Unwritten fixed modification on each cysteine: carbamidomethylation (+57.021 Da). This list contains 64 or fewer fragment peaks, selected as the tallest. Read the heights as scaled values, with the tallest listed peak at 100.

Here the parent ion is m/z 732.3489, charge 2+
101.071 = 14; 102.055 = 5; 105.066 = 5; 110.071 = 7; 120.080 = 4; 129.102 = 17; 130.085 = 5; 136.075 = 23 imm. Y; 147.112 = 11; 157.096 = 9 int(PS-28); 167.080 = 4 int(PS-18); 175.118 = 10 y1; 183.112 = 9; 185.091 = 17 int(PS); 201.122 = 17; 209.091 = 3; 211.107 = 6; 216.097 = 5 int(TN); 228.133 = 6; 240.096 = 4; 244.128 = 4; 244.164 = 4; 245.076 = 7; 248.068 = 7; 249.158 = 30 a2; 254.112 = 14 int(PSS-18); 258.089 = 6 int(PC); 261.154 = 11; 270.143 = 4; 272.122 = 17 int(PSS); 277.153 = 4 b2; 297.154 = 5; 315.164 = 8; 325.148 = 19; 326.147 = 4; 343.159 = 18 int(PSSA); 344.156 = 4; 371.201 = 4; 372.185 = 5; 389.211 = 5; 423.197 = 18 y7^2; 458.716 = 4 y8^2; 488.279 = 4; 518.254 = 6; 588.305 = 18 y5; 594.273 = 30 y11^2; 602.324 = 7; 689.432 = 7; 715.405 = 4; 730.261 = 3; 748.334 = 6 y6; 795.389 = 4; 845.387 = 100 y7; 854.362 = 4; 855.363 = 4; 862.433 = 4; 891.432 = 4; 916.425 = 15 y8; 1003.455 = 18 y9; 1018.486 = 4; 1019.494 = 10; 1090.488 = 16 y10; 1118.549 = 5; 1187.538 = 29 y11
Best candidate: LYPSSAPCPTTNR
How sure: confident, 99%
PTMs: only the fixed ones | Precursor error: -2.9 ppm | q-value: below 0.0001 | Order not fixed by the main ion series: L1-Y2, P9-N12

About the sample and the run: The sample was taken from Sparus aurata. The sample: material: skin mucus; treatment: hypoxia. The sample was digested using trypsin. The data come from Q Exactive.